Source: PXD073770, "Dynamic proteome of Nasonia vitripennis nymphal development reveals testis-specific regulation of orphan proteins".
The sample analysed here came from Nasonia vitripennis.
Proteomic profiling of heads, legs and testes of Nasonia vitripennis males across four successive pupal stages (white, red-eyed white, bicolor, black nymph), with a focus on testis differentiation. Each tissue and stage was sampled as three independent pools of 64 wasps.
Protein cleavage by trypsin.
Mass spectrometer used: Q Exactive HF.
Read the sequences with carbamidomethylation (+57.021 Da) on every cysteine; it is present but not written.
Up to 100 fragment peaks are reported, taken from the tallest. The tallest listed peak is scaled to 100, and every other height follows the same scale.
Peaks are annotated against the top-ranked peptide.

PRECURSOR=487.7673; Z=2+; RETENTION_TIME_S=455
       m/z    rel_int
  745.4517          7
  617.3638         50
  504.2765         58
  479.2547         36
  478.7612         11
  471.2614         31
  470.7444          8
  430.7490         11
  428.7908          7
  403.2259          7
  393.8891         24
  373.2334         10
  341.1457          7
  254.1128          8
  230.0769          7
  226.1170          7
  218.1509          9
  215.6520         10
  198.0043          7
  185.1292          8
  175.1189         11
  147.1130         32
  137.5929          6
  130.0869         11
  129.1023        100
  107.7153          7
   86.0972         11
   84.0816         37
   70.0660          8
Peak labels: 147.1130 is y1 | 218.1509 is y2 | 403.2259 is y4 | 504.2765 is y5 | 617.3638 is y6 | 745.4517 is y7 | 373.2334 is y7^2 | 430.7490 is y8^2 | 230.0769 is b2 | 471.2614 is b4 | 129.1023 is y1-H2O | 130.0869 is y1-NH3 | 341.1457 is b3-NH3 | 478.7612 is precursor-H2O^2 | 479.2547 is precursor-NH3^2 | 84.0816 is imm(K-NH3) | 86.0972 is imm(L/I)
Candidate: NDKITANAK (confidence 99%)
Chemical formula: C40H71N13O15
Monoisotopic mass: 973.5193 Da
Bonds covered: 7 of 8
Species: Nasonia vitripennis
Order not fixed by the main ion series: A6-N7